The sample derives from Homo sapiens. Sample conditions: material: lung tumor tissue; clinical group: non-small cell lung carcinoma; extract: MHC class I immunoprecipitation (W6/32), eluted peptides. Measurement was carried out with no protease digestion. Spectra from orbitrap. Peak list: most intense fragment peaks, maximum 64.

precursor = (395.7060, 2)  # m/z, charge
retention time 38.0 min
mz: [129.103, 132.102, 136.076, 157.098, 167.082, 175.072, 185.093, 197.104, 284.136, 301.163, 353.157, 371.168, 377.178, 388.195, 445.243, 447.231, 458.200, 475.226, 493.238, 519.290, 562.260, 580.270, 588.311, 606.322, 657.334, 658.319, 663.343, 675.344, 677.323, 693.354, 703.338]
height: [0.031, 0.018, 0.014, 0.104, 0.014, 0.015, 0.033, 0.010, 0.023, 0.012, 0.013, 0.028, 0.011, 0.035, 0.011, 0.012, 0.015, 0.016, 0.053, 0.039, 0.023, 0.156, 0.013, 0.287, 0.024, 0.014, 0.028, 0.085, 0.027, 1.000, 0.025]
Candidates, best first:
- PSSGRSSL - firm, 99%
Elemental formula: C31H55N11O13
Precursor error: -0.8 ppm
Intensity explained: 76%
Backbone bonds with an ion: 4 of 7
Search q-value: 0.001
From protein: BAG family molecular chaperone regulator 3 (BAG3, O95817)
Protein positions: 189-196
Stretches of unproven order: G4-S7
Assigned peaks:
m/z 132.10: y_1
m/z 519.29: y_5
m/z 606.32: y_6
m/z 693.35: y_7
m/z 185.09: b_2
m/z 445.24: y_4-NH3
m/z 588.31: y_6-H2O
m/z 675.34: y_7-H2O
m/z 167.08: b_2-H2O
m/z 157.10: a_2
m/z 175.07: internal SS
m/z 301.16: internal SGR
m/z 388.20: internal SSGR